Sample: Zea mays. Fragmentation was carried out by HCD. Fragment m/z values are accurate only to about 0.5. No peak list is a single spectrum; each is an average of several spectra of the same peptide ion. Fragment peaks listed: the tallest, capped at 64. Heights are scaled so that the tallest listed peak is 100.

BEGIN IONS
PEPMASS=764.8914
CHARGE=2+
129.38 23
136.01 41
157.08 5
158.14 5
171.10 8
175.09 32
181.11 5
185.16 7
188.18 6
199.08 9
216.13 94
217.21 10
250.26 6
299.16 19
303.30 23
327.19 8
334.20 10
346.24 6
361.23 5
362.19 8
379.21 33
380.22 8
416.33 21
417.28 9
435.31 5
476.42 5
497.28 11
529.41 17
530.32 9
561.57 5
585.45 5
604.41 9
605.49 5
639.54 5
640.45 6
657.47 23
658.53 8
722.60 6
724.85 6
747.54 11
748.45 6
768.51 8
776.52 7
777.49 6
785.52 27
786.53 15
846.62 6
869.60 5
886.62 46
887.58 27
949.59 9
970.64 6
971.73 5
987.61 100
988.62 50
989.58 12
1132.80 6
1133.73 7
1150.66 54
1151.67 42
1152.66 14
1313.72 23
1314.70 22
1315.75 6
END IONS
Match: TNYYTTQQLIQR [secure]
Chemical formula: C67H105N19O22
Monoisotopic mass: 1527.7682 Da
Peaks accounted for: y8 at 987.61, b2 at 216.13, y9 at 1150.66, y8 13C at 988.62, y7 at 886.62, y9 13C at 1151.67, imm(Y) at 136.01, b3 at 379.21, y1 at 175.09, y7 13C at 887.58, y6 at 785.52, y2 at 303.30, y10 at 1313.72, y5 at 657.47, y10 13C at 1314.70, y3 at 416.33, y4 at 529.41, y6 13C at 786.53, b2-NH3 at 199.08, y6-NH3 at 768.51, y5 13C at 658.53, b3-NH3 at 362.19, b3 13C at 380.22, y9-NH3 at 1133.73, y9-H2O at 1132.80, y5-NH3 at 640.45, a2 at 188.18, y8-NH3 at 970.64, y7-NH3 at 869.60, y1-H2O at 157.08, b3-H2O at 361.23, y5-H2O at 639.54